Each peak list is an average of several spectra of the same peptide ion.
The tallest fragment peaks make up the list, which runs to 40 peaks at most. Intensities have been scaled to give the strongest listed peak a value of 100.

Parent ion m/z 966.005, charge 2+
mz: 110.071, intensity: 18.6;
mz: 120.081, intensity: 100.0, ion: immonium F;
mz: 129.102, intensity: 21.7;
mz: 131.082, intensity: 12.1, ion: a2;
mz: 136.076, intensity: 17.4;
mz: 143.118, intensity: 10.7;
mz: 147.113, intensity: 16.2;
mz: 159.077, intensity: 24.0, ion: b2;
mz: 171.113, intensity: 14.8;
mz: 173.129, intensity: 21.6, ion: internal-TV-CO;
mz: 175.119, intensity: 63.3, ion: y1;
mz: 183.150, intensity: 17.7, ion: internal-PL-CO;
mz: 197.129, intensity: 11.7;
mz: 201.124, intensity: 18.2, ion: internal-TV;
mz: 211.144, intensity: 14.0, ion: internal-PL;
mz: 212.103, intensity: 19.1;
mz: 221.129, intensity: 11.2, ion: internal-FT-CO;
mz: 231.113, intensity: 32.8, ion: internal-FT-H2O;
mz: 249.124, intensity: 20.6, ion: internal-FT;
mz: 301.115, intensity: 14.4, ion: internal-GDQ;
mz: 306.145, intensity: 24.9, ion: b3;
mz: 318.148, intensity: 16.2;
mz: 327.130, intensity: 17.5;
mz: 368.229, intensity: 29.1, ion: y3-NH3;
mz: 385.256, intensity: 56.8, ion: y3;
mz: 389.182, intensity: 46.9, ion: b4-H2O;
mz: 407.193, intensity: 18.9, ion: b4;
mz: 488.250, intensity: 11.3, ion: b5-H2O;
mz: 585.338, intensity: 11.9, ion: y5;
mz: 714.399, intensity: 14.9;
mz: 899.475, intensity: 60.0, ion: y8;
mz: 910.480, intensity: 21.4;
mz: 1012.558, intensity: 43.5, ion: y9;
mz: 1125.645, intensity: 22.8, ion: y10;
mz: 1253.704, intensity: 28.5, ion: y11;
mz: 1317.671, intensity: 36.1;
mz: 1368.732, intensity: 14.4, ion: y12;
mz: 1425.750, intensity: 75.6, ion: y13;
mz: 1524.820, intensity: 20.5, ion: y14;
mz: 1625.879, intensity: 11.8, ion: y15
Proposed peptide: SAFTVGDQLLWGAAEPLR, secure
Theoretical neutral mass: 1929.9949 Da
Intensity explained: 78%
Order taken from the database: S1-A2, W11-A13, A14-E15, P16-L17

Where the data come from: Origin (species): Escherichia coli. The method of fragmentation was HCD.